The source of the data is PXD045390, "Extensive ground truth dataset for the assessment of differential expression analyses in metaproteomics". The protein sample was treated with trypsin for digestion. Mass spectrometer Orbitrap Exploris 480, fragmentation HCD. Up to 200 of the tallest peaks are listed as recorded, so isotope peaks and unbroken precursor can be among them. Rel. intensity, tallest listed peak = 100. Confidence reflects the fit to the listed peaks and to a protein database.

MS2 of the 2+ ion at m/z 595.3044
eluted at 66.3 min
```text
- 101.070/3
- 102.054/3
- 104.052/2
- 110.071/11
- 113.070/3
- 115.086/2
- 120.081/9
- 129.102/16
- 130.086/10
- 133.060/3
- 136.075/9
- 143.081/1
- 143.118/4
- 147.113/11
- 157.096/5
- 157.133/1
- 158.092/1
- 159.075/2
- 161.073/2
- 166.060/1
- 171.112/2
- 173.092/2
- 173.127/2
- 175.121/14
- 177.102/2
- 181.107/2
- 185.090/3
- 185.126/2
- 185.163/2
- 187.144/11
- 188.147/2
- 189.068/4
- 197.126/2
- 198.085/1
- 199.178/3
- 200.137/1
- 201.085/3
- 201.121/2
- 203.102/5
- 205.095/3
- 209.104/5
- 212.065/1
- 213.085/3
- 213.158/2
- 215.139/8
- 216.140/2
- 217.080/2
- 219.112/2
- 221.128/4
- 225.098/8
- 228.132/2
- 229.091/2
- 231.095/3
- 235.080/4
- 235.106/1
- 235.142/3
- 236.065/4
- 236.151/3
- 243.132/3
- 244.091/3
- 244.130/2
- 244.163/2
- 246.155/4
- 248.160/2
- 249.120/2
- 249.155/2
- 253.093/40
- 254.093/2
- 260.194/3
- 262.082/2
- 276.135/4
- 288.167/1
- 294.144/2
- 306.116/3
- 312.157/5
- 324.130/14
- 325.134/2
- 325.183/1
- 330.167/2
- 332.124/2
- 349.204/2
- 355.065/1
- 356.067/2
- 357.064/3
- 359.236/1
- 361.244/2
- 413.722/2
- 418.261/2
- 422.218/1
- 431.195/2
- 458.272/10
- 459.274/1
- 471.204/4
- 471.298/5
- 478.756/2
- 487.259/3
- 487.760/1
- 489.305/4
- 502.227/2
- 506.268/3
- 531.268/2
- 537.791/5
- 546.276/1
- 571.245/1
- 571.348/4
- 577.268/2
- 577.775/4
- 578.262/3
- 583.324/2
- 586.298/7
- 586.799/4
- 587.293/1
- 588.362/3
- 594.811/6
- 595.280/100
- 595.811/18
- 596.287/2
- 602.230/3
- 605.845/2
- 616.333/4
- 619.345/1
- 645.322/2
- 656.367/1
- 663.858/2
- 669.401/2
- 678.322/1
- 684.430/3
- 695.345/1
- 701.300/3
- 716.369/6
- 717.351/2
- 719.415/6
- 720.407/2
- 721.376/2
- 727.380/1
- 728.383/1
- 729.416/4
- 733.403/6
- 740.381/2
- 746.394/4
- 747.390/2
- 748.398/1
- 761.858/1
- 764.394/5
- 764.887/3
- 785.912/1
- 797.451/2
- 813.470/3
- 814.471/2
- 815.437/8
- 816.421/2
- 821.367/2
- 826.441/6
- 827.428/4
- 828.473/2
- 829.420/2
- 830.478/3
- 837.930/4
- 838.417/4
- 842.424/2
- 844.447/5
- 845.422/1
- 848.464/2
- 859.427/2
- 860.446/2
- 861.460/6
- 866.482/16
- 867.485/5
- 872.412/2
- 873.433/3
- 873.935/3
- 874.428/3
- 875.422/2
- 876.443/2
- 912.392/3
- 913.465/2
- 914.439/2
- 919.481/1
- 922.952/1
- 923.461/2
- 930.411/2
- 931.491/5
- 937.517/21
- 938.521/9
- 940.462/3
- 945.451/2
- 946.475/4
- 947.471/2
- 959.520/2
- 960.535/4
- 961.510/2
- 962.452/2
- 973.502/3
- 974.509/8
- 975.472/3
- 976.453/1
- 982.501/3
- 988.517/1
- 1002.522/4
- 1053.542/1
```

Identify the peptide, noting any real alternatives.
{"DHAFMVAGTLK": "99%"}

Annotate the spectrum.
104.052 → M immonium
110.071 → H immonium
120.081 → F immonium
129.102 → y1-H2O
130.086 → y1-NH3
147.113 → y1
225.098 → a2
228.132 → internal VAG
235.080 → b2-H2O
236.151 → y5-H2O^2
253.093 → b2
260.194 → y2
306.116 → b3-H2O
324.130 → b3
325.134 → b3 iso1
361.244 → y3
418.261 → y4
471.204 → b4
471.298 → y5-H2O
489.305 → y5
537.791 → y10^2
571.348 → y6-NH3
586.298 → parent-H2O^2
586.799 → parent-H2O^2 iso1
588.362 → y6
602.230 → b5
701.300 → b6
719.415 → y7
848.464 → y8-H2O
866.482 → y8
867.485 → y8 iso1
912.392 → b9-H2O
930.411 → b9
937.517 → y9
938.521 → y9 iso1